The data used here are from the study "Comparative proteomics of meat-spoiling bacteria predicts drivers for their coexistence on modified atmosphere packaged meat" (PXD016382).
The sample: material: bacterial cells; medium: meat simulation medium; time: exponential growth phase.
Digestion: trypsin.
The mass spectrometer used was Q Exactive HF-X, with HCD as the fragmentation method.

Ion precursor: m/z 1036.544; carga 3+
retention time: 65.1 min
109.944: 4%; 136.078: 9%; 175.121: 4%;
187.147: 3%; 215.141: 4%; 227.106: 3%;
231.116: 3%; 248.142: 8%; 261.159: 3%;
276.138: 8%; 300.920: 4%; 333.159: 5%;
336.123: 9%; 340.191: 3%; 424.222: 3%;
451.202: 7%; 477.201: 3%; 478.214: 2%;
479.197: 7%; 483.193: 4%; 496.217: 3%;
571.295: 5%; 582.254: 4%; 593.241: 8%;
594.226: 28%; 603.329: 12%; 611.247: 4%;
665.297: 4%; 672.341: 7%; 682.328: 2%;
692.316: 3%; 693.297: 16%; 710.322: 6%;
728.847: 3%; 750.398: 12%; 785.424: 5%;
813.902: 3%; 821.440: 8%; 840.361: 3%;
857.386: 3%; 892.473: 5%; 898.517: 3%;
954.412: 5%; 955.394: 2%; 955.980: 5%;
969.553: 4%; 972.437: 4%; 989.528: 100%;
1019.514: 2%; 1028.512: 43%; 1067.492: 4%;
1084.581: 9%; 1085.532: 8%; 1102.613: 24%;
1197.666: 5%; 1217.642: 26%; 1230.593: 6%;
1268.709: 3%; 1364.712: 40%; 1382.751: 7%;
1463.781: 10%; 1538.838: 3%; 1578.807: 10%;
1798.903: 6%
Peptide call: ITSQGITAHSSM[+15.9949]PELGVNAIDALLTFYNK
Match confidence: confident
Monoisotopic mass: 3106.5645 Da | Matched intensity: 17% | Bonds covered: 16 of 28 | Neutral mass: 3106.610 Da | Stretches of unproven order: I1-T2, S3-M12, P13-E14, N28-K29
Fragment ions:
261.159	y2
424.222	y3
571.295	y4
672.341	y5
785.424	y6
898.517	y7
969.553	y8
1084.581	y9
1197.666	y10
1268.709	y11
1382.751	y12
1538.838	y14
215.141	b2
1230.593	b12
728.847	b14++
813.902	b16++
955.980	b19++
892.473	b9-NH3
187.147	a2
340.191	PEL internal
136.078	imm. Y